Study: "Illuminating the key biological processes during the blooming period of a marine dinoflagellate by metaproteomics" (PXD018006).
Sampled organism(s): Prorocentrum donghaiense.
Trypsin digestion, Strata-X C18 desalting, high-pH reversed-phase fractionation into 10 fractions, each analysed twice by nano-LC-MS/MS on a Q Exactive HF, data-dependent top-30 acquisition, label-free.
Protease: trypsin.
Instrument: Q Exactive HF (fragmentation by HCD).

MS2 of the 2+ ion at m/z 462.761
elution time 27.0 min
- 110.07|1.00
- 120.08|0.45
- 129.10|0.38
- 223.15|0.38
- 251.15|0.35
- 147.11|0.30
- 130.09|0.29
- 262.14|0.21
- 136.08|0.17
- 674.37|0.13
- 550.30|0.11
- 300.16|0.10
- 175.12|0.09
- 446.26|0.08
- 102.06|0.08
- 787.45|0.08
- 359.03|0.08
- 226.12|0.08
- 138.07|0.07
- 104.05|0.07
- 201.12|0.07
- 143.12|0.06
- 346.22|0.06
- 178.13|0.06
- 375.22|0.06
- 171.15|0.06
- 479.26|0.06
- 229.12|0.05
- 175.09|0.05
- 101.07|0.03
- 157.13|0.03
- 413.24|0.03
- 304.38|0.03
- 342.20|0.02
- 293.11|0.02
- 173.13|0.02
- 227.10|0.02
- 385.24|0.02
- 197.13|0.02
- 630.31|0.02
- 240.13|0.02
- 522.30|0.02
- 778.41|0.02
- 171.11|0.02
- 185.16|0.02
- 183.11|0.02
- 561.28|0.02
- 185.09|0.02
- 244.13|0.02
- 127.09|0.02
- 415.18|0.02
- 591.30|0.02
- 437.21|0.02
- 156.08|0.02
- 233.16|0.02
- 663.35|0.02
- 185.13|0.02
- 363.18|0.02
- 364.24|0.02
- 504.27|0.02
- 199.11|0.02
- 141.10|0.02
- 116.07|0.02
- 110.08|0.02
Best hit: HLLDAVKE (confidence 75%)
Fragment ions:
ion	m/z
y3	375.22
y4	446.26
y5	561.28
y6	674.37
y7	787.45
b2	251.15
b3	364.24
b4	479.26
b4²⁺	240.13
b5	550.30
b3-H2O	346.22
a2	223.15
a5	522.30
internal-AV-CO	143.12
internal-AV	171.11
internal-LD-CO	201.12
internal-LD	229.12
internal-LDA	300.16
internal-LLD	342.20
internal-LLDA	413.24
immonium E	102.06
immonium H	110.07